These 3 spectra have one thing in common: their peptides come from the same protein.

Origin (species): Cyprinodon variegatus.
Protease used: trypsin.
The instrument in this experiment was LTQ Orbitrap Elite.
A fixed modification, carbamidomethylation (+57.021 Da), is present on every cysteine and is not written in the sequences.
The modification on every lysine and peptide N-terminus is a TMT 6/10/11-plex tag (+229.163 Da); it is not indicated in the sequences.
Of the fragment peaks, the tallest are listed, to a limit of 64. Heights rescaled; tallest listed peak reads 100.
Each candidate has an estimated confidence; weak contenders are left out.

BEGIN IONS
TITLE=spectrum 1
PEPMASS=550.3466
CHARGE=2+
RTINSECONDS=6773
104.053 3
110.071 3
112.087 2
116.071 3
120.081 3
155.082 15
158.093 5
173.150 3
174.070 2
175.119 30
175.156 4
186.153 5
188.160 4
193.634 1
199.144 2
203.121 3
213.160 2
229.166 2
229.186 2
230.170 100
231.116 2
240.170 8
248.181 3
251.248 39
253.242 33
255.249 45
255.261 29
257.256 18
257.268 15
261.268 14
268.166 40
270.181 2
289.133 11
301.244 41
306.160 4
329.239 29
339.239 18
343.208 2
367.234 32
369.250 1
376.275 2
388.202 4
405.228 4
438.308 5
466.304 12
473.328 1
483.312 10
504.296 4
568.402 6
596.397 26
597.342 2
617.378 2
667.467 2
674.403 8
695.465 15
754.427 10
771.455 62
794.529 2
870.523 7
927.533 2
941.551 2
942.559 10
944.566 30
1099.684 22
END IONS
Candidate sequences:
1. VPGLVVMR: almost certain, 99%
Peak identities: 175.119 y1+, 306.160 y2+, 405.228 y3+, 504.296 y4+, 617.378 y5+, 674.403 y6+, 771.455 y7+, 329.239 b1+, 483.312 b3+, 596.397 b4+, 695.465 b5+, 794.529 b6+, 158.093 y1-NH3+, 289.133 y2-NH3+, 388.202 y3-NH3+, 754.427 y7-NH3+, 301.244 a1+, 568.402 a4+, 667.467 a5+, 1099.684 prec+, 268.166 int(PGL), 270.181 int(GLV), 367.234 int(PGLV), 369.250 int(GLVV), 466.304 int(PGLVV), 597.342 int(PGLVVM), 104.053 imm. M, 112.087 imm. R-NH3, 230.170 tag ion

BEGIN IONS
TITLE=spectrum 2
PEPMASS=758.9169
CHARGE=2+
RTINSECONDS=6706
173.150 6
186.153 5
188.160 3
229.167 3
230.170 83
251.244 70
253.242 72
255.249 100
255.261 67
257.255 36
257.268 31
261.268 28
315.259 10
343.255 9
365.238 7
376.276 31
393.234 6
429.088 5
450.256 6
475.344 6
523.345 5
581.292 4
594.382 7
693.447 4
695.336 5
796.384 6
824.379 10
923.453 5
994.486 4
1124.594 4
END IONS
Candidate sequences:
1. YGMNEVAFK: almost certain, 99%
Peak identities: 376.276 y1+, 523.345 y2+, 594.382 y3+, 693.447 y4+, 1124.594 y8+, 393.234 b1+, 450.256 b2+, 581.292 b3+, 695.336 b4+, 824.379 b5+, 923.453 b6+, 994.486 b7+, 365.238 a1+, 796.384 a5+, 230.170 tag ion

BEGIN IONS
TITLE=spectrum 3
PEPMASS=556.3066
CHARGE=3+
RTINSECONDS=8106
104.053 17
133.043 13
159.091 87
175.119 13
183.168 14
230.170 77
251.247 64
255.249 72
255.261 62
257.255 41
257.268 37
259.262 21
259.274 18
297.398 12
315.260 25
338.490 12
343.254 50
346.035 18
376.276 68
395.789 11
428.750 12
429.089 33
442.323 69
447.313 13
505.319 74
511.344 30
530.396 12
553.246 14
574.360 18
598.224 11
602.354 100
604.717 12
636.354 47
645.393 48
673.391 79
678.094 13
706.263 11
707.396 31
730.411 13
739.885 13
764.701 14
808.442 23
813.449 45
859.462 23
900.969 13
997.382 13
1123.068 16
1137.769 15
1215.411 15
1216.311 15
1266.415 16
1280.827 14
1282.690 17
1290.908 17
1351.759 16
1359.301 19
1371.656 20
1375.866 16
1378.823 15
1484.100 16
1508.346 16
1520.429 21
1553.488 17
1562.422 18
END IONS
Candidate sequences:
1. IVCAWTAMEK: almost certain, 99%
Peak identities: 376.276 y1+, 505.319 y2+, 636.354 y3+, 707.396 y4+, 808.442 y5+, 343.254 b1+, 442.323 b2+, 602.354 b3+, 673.391 b4+, 859.462 b5+, 315.260 a1+, 574.360 a3+, 645.393 a4+, 104.053 imm. M, 133.043 imm. C(cam), 159.091 imm. W, 230.170 tag ion

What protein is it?
Phytanoyl-CoA dioxygenase, peroxisomal (A0A3Q2DMJ9).

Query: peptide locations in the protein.
VPGLVVMR (91-98), IVCAWTAMEK (185-194), YGMNEVAFK (308-316).

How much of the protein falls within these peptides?
That is 27 of 333 residues, so 8%.